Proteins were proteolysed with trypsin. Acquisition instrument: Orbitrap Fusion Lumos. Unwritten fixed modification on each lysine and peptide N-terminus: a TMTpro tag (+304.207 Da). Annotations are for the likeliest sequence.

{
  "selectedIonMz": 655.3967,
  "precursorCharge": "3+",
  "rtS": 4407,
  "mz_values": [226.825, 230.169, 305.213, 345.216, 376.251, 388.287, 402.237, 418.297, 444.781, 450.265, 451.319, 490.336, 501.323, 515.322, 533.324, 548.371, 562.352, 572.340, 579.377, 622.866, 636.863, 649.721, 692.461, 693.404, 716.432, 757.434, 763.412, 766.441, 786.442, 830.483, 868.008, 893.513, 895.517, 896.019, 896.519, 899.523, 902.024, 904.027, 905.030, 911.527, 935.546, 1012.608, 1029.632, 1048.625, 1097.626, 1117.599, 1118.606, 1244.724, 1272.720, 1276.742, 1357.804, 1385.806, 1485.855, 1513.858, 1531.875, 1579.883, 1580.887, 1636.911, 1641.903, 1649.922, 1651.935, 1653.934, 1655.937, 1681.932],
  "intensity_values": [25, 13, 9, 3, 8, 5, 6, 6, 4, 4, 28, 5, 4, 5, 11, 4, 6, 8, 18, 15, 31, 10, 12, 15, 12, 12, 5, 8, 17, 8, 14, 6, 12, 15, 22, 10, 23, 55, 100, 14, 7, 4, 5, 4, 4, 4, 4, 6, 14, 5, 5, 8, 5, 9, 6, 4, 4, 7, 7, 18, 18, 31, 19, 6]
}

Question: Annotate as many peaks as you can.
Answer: intact tag (305.21), b3^2 (345.22), b4^2 (402.24), b1 (418.30), b5-NH3^2 (450.27), y1 (451.32), b6^2 (515.32), b2 (533.32), y2-NH3 (562.35), b7^2 (572.34), y2 (579.38), b8^2 (636.86), parent-NH3^3 (649.72), y3 (692.46), b9^2 (693.40), y9^2 (716.43), b10^2 (757.43), b4-NH3 (786.44), b5-NH3 (899.52), y5 (935.55), b6-NH3 (1012.61), b6 (1029.63), y6 (1048.63), a8 (1244.72), b8 (1272.72), a9 (1357.80), b9 (1385.81), b10 (1513.86)

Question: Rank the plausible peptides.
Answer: IDRNILNELQK [almost certain]

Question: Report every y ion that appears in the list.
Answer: y1, y2, y3, y5, y6 and y9.